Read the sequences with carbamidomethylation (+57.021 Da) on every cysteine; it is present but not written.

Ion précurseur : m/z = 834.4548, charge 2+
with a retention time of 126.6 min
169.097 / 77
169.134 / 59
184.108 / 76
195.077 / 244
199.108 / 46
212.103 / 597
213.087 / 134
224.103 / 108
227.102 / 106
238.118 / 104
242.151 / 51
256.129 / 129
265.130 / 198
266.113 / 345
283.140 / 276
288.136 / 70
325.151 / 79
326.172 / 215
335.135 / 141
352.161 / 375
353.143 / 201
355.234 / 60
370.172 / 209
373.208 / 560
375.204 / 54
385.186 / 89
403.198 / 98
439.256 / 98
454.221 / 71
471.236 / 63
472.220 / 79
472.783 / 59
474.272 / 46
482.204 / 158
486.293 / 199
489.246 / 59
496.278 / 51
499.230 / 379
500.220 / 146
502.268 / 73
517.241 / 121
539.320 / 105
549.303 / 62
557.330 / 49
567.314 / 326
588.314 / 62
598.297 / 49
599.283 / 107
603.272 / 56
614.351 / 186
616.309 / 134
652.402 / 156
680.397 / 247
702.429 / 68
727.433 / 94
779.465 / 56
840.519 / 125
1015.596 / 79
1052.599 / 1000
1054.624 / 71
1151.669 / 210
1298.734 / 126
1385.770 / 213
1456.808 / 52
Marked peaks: 1052.599: y_10, 212.103: b_2, 373.208: y_3, 499.230: b_5-H2O, 352.161: b_4-H2O, 266.113: b_3-NH3, 567.314: internal PDILGA, 283.140: b_3, 195.077: b_2-NH3, 326.172: internal PDI, 1385.770: y_13, 1151.669: y_11, 370.172: b_4, 353.143: b_4-NH3, 486.293: y_4, 265.130: b_3-H2O, 614.351: y_6, 616.309: b_6, 213.087: internal PD, 256.129: internal PAS, 1298.734: y_12, 840.519: y_8, 517.241: b_5, 599.283: b_6-NH3, 227.102: internal PE, 539.320: y_5-H2O, 238.118: internal PAS-H2O, 439.256: internal PDIL, 403.198: internal PASF, 727.433: y_7, 169.097: internal PA, 184.108: a_2, 502.268: internal PASFV, 588.314: a_6, 355.234: internal ILGA, 489.246: a_5, 1456.808: y_14, 496.278: internal PDILG, 242.151: internal LGA, 557.330: y_5, 598.297: b_6-H2O, 199.108: internal PE-CO
Shortlist:
1. NPASFVPDILGALPEK (confident, 99%)
Modifications: none
Molecular formula: C77H122N18O23
Monoisotopic mass: 1666.8930 Da
Precursor mass error: +1.2 ppm
Protein's organism: Ruegeria pomeroyi
Order not shown by the fragments: N1-P2, P7-D8, P14-K16

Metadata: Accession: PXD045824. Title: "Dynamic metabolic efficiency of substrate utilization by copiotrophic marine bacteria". The study covers Alteromonas macleodii and Ruegeria pomeroyi DSS-3. Two copiotrophic marine bacteria, Ruegeria pomeroyi DSS-3 and Alteromonas macleodii MIT1002, were grown in batch culture on glucose, acetate, or both at equal carbon equivalents. Growth, uptake, respiration and gene and protein expression were followed through the growth cycle to understand determinants of bacterial growth and carbon use efficiency. Proteomes of biological triplicates were measured by label-free LC-MS/MS. Sample details: strain: DSS-3; material: cells; medium: acetate. Digestion enzyme: trypsin. Tandem mass spectra were obtained on Orbitrap Fusion.